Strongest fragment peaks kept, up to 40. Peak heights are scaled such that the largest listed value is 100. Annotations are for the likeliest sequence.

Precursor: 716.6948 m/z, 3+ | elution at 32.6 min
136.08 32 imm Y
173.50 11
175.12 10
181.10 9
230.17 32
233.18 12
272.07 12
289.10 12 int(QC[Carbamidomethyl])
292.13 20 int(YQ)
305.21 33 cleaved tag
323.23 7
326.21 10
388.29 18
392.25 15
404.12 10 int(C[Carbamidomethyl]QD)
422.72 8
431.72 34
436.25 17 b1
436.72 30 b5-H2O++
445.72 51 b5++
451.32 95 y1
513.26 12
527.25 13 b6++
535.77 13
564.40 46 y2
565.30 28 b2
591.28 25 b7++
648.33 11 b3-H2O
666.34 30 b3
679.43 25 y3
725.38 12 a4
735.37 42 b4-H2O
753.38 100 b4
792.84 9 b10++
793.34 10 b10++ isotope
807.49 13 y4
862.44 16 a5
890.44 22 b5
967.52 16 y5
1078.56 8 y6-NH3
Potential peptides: {"[TMTpro]-METSHYQC[Carbamidomethyl]QDLK[TMTpro]": "99%"}
Molecular formula: C79[13C]14H148N20[15N]4O29S2
Calculated monoisotopic mass: 2147.0637 Da
Explained intensity: 78%
Bond coverage: 11 of 11
Neutral mass: 2147.063 Da
Order not shown by the fragments: none

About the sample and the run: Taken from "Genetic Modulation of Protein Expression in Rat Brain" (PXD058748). Sample species: Rattus norvegicus. Enzyme used for proteolysis: trypsin. The instrument in this experiment was Orbitrap Fusion; ions were fragmented by HCD.